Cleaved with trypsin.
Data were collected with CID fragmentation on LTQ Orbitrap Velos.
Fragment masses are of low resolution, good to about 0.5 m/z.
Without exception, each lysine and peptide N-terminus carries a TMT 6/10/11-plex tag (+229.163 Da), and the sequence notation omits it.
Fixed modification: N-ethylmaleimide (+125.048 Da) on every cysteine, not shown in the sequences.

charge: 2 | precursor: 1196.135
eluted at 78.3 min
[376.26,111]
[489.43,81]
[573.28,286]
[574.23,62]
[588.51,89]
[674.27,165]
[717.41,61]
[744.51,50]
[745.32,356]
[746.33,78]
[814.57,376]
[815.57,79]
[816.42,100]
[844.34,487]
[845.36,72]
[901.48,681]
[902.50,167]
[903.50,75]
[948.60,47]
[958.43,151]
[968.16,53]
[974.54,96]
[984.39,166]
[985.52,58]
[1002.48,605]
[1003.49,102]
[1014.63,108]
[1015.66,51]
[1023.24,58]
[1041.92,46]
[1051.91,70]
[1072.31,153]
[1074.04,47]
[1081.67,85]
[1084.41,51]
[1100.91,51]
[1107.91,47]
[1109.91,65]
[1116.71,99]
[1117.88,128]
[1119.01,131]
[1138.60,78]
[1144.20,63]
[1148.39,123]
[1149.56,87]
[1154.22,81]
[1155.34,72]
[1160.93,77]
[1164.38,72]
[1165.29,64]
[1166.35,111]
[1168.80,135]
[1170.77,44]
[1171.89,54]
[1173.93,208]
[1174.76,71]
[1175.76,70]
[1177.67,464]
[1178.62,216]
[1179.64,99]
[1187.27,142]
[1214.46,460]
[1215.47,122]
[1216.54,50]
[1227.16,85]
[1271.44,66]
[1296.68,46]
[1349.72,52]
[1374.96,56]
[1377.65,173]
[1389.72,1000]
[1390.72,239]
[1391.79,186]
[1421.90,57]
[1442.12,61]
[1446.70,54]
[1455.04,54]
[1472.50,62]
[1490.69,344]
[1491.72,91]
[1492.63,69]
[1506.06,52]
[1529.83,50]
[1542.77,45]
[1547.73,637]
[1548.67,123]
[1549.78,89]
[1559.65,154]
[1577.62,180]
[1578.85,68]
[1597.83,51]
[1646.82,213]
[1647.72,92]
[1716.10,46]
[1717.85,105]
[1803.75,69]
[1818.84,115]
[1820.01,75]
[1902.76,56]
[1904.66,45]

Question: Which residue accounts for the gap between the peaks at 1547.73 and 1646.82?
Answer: Subtraction gives 99.09, which matches the residue mass of valine (V) (99.07).

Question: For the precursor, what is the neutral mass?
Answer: In daltons, 2390.255, from (m/z − 1.00728) × 2.

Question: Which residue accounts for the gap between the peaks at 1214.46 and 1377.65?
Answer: It works out to 163.19, which fits tyrosine (Y) (residue mass 163.06).

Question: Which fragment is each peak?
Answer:
y1+	376.26
y2+	489.43
y3+	588.51
y5+	814.57
y7+	1014.63
y8+	1177.67
y10+	1389.72
y12+	1547.73
y13+	1646.82
y14+	1717.85
y15+	1818.84
b2+	573.28
b3+	674.27
b4+	745.32
b5+	844.34
b7+	1002.48
b9+	1214.46
b10+	1377.65
b12+	1577.62
b14+	1803.75
b15+	1902.76
y12-H2O+	1529.83
b7-H2O+	984.39
b12-H2O+	1559.65
a5+	816.42
a7+	974.54
y6+ or b6+	901.48
y11+ or b11+	1490.69
prec-H2O++	1187.27
b2+ isotope	574.23
b4+ isotope	746.33
y5+ isotope	815.57
b5+ isotope	845.36
b7-H2O+ isotope	985.52
b7+ isotope	1003.49
y7+ isotope	1015.66
y8+ isotope	1178.62
b9+ isotope	1215.47
y10+ isotope	1390.72
y12+ isotope	1548.67
y13+ isotope	1647.72
y15+ isotope	1820.01

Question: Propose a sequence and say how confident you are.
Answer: CDTAVGTPDYISPEVLK (99%)

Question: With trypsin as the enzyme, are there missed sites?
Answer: No site was missed.